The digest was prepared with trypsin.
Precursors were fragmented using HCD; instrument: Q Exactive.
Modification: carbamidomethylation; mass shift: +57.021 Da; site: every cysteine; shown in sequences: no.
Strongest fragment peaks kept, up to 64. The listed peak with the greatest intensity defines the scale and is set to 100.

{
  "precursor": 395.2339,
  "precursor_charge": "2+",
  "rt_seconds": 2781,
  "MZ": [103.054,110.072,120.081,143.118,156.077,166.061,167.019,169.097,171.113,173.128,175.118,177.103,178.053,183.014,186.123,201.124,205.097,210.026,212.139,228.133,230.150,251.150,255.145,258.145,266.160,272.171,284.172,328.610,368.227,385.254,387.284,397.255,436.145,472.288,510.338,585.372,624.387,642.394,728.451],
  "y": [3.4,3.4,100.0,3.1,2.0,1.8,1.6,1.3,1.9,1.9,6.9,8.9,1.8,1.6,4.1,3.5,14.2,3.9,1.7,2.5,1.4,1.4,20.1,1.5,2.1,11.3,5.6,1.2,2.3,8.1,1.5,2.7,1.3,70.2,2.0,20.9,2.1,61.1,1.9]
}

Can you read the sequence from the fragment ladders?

Precursor record: m/z 395.2339 | charge 2+ | neutral mass 788.453 Da.

y ions, from the C-terminus, starting at water plus a proton (19.018):
y1 175.118: +156.100 = R
y2 272.171: +97.053 = P
y3 385.254: +113.083 = L/I
y4 472.288: +87.034 = S
y5 585.372: +113.084 = L/I
y6 642.394: +57.022 = G
Spacing between the final y ion and MH+: 147.07 = F

With a calculated mass of 788.454 Da, FGISLPR is the matched peptide. Telling L from I takes more than these masses.

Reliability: 99%
Annotated peaks: 120.081 -> immonium F, 143.118 -> internal GI-CO, 171.113 -> internal GI, 173.128 -> internal IS-CO, 175.118 -> y1, 177.103 -> a2, 201.124 -> internal IS, 205.097 -> b2, 228.133 -> y4-NH3++, 255.145 -> y2-NH3, 258.145 -> internal GIS, 272.171 -> y2, 368.227 -> y3-NH3, 385.254 -> y3, 472.288 -> y4, 585.372 -> y5, 624.387 -> y6-H2O, 642.394 -> y6